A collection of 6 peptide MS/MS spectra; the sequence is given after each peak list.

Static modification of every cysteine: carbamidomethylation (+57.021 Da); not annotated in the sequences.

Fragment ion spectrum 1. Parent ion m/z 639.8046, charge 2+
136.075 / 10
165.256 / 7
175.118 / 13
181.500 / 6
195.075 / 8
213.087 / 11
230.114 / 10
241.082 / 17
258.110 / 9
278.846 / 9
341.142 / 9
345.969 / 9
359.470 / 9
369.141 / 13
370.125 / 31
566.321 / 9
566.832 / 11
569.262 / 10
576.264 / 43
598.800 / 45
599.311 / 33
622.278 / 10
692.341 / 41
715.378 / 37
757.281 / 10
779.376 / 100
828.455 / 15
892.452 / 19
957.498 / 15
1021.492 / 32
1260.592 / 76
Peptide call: QEELSEM[Oxidation]QIR - very high, 99%
Formula: C51H87N15O21S
Theoretical neutral mass: 1277.5922 Da
Peak identities:
136.075 / 10 ?
165.256 / 7 ?
175.118 / 13 y1
181.500 / 6 ?
195.075 / 8 ?
213.087 / 11 ?
230.114 / 10 a2
241.082 / 17 b2-NH3
258.110 / 9 b2
278.846 / 9 ?
341.142 / 9 ?
345.969 / 9 ?
359.470 / 9 ?
369.141 / 13 b3-H2O
370.125 / 31 b3-NH3
566.321 / 9 ?
566.832 / 11 ?
569.262 / 10 b5-H2O
576.264 / 43 ?
598.800 / 45 ?
599.311 / 33 ?
622.278 / 10 ?
692.341 / 41 y5
715.378 / 37 y6-CH4SO
757.281 / 10 ?
779.376 / 100 y6
828.455 / 15 y7-CH4SO
892.452 / 19 y7
957.498 / 15 y8-CH4SO
1021.492 / 32 y8
1260.592 / 76 ?

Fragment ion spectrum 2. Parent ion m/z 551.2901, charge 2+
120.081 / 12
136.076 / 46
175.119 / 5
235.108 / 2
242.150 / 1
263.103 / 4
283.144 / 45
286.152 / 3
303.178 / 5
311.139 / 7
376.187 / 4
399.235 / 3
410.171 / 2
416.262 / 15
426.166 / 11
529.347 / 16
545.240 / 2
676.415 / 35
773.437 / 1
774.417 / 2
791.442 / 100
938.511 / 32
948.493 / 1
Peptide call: YFDFIIQR - very high, 99%
Formula: C54H76N12O13
Theoretical neutral mass: 1100.5655 Da
Peak identities:
120.081 / 12 imm F
136.076 / 46 imm Y
175.119 / 5 y1
235.108 / 2 internal FD-CO
242.150 / 1 internal IQ
263.103 / 4 internal FD
283.144 / 45 a2
286.152 / 3 y2-NH3
303.178 / 5 y2
311.139 / 7 b2
376.187 / 4 internal DFI
399.235 / 3 y3-NH3
410.171 / 2 internal FDF
416.262 / 15 y3
426.166 / 11 b3
529.347 / 16 y4
545.240 / 2 ?
676.415 / 35 y5
773.437 / 1 y6-H2O
774.417 / 2 y6-NH3
791.442 / 100 y6
938.511 / 32 y7
948.493 / 1 ?

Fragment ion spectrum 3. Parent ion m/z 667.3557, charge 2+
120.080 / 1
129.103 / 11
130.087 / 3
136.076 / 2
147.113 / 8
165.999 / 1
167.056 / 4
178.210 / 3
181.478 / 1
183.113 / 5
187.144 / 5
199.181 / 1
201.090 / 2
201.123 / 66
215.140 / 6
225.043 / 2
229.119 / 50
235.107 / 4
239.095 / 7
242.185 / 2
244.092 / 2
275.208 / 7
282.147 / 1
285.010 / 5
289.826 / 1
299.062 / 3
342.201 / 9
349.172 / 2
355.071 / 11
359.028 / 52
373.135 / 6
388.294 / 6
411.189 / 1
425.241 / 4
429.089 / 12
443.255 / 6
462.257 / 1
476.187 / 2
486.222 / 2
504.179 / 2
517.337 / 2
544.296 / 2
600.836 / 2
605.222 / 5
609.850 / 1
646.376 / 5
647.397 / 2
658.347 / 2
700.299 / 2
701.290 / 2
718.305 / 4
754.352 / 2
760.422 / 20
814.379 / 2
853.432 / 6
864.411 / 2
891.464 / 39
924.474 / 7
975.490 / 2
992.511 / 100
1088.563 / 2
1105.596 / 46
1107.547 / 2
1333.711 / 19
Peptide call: DLLTMNEELKK - very high, 99%
Formula: C57H100N14O20S
Theoretical neutral mass: 1332.6959 Da
Peak identities:
120.080 / 1 ?
129.103 / 11 y1-H2O
130.087 / 3 y1-NH3
136.076 / 2 ?
147.113 / 8 y1
165.999 / 1 ?
167.056 / 4 ?
178.210 / 3 ?
181.478 / 1 ?
183.113 / 5 ?
187.144 / 5 internal LT-CO
199.181 / 1 ?
201.090 / 2 ?
201.123 / 66 a2
215.140 / 6 internal LT
225.043 / 2 ?
229.119 / 50 b2
235.107 / 4 ?
239.095 / 7 ?
242.185 / 2 internal LK
244.092 / 2 internal NE
275.208 / 7 y2
282.147 / 1 ?
285.010 / 5 ?
289.826 / 1 ?
299.062 / 3 ?
342.201 / 9 b3
349.172 / 2 ?
355.071 / 11 ?
359.028 / 52 ?
373.135 / 6 internal NEE
388.294 / 6 y3
411.189 / 1 ?
425.241 / 4 b4-H2O
429.089 / 12 ?
443.255 / 6 b4
462.257 / 1 ?
476.187 / 2 ?
486.222 / 2 internal NEEL
504.179 / 2 internal MNEE
517.337 / 2 y4
544.296 / 2 y9-H2O++
600.836 / 2 y10-H2O++
605.222 / 5 ?
609.850 / 1 ?
646.376 / 5 y5
647.397 / 2 ?
658.347 / 2 precursor-H2O++
700.299 / 2 ?
701.290 / 2 ?
718.305 / 4 ?
754.352 / 2 ?
760.422 / 20 y6
814.379 / 2 ?
853.432 / 6 ?
864.411 / 2 ?
891.464 / 39 y7
924.474 / 7 ?
975.490 / 2 y8-NH3
992.511 / 100 y8
1088.563 / 2 y9-NH3
1105.596 / 46 y9
1107.547 / 2 ?
1333.711 / 19 precursor

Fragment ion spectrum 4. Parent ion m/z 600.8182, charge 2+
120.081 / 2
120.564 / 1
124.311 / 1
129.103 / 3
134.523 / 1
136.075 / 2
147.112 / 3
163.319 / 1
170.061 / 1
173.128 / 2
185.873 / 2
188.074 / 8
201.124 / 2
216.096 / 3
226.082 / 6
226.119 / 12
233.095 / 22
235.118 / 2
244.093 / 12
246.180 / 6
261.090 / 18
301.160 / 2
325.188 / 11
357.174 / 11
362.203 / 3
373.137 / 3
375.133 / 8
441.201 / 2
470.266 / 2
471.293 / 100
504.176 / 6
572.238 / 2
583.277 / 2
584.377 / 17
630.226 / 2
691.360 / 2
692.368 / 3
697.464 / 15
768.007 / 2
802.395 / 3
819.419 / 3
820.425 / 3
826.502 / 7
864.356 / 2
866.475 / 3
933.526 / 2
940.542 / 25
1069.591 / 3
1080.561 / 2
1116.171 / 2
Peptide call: MENELIPQVK - very high, 99%
Formula: C52H89N13O17S
Theoretical neutral mass: 1199.6220 Da
Peak identities:
120.081 / 2 ?
120.564 / 1 ?
124.311 / 1 ?
129.103 / 3 y1-H2O
134.523 / 1 ?
136.075 / 2 ?
147.112 / 3 y1
163.319 / 1 ?
170.061 / 1 ?
173.128 / 2 ?
185.873 / 2 ?
188.074 / 8 ?
201.124 / 2 ?
216.096 / 3 internal EN-CO
226.082 / 6 internal EN-H2O
226.119 / 12 internal PQ
233.095 / 22 a2
235.118 / 2 ?
244.093 / 12 internal EN
246.180 / 6 y2
261.090 / 18 b2
301.160 / 2 ?
325.188 / 11 internal PQV
357.174 / 11 internal NEL
362.203 / 3 ?
373.137 / 3 internal ENE
375.133 / 8 b3
441.201 / 2 ?
470.266 / 2 ?
471.293 / 100 y4
504.176 / 6 b4
572.238 / 2 ?
583.277 / 2 ?
584.377 / 17 y5
630.226 / 2 ?
691.360 / 2 ?
692.368 / 3 ?
697.464 / 15 y6
768.007 / 2 ?
802.395 / 3 ?
819.419 / 3 ?
820.425 / 3 ?
826.502 / 7 y7
864.356 / 2 ?
866.475 / 3 ?
933.526 / 2 ?
940.542 / 25 y8
1069.591 / 3 y9
1080.561 / 2 ?
1116.171 / 2 ?

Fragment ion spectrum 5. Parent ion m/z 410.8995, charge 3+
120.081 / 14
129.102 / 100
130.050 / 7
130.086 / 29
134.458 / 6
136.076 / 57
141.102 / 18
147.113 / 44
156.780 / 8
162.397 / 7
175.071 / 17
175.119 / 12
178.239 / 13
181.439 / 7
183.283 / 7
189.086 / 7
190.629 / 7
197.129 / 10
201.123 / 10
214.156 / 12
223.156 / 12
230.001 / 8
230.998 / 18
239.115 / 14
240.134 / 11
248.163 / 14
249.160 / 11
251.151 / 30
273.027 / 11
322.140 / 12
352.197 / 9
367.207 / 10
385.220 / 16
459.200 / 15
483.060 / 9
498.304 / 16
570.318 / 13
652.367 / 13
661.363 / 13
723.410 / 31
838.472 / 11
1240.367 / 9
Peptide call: KQIAEYLHTK - very high, 99%
Formula: C56H91N15O16
Theoretical neutral mass: 1229.6768 Da
Peak identities:
120.081 / 14 b2-H2O++
129.102 / 100 y1-H2O
130.050 / 7 ?
130.086 / 29 y1-NH3
134.458 / 6 ?
136.076 / 57 imm Y
141.102 / 18 ?
147.113 / 44 y1
156.780 / 8 ?
162.397 / 7 ?
175.071 / 17 ?
175.119 / 12 ?
178.239 / 13 ?
181.439 / 7 ?
183.283 / 7 ?
189.086 / 7 ?
190.629 / 7 ?
197.129 / 10 ?
201.123 / 10 ?
214.156 / 12 ?
223.156 / 12 ?
230.001 / 8 ?
230.998 / 18 ?
239.115 / 14 ?
240.134 / 11 b2-NH3
248.163 / 14 y2
249.160 / 11 ?
251.151 / 30 ?
273.027 / 11 ?
322.140 / 12 ?
352.197 / 9 internal LHT
367.207 / 10 y3-H2O
385.220 / 16 y3
459.200 / 15 ?
483.060 / 9 ?
498.304 / 16 y4
570.318 / 13 b5
652.367 / 13 ?
661.363 / 13 y5
723.410 / 31 ?
838.472 / 11 ?
1240.367 / 9 ?

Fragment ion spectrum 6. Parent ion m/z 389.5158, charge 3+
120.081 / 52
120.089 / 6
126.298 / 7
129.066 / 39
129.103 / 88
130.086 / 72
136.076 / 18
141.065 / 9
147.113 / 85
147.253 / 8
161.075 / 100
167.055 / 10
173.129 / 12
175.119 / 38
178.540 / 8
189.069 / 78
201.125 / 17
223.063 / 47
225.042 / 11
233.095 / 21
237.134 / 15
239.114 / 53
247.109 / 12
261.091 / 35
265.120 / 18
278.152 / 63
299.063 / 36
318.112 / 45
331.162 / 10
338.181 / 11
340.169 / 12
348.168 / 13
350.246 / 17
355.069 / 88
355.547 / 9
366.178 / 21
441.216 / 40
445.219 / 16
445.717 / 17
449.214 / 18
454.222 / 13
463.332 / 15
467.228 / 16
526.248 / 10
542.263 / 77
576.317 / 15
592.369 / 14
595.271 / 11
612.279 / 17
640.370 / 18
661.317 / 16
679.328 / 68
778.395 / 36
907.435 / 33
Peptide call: AGMEVHTYMK - very high, 99%
Formula: C50H79N13O15S2
Theoretical neutral mass: 1165.5260 Da
Peak identities:
120.081 / 52 ?
120.089 / 6 ?
126.298 / 7 ?
129.066 / 39 b2
129.103 / 88 y1-H2O
130.086 / 72 y1-NH3
136.076 / 18 imm Y
141.065 / 9 ?
147.113 / 85 y1
147.253 / 8 ?
161.075 / 100 ?
167.055 / 10 ?
173.129 / 12 ?
175.119 / 38 ?
178.540 / 8 ?
189.069 / 78 ?
201.125 / 17 ?
223.063 / 47 ?
225.042 / 11 ?
233.095 / 21 ?
237.134 / 15 ?
239.114 / 53 ?
247.109 / 12 ?
261.091 / 35 ?
265.120 / 18 ?
278.152 / 63 y2
299.063 / 36 ?
318.112 / 45 internal GME
331.162 / 10 y5-H2O++
338.181 / 11 internal VHT
340.169 / 12 y5++
348.168 / 13 internal EVH-H2O
350.246 / 17 ?
355.069 / 88 ?
355.547 / 9 ?
366.178 / 21 internal EVH
441.216 / 40 y3
445.219 / 16 y7-H2O++
445.717 / 17 y7-H2O++ M+1
449.214 / 18 ?
454.222 / 13 y7++
463.332 / 15 ?
467.228 / 16 internal EVHT
526.248 / 10 ?
542.263 / 77 y4
576.317 / 15 ?
592.369 / 14 ?
595.271 / 11 ?
612.279 / 17 ?
640.370 / 18 ?
661.317 / 16 y5-H2O
679.328 / 68 y5
778.395 / 36 y6
907.435 / 33 y7

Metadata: Species listed for the study: Spodoptera frugiperda and Trichoplusia ni. The proteins underwent trypsin digestion. Where isotope peaks gave a fragment's charge, it was converted to its singly charged m/z.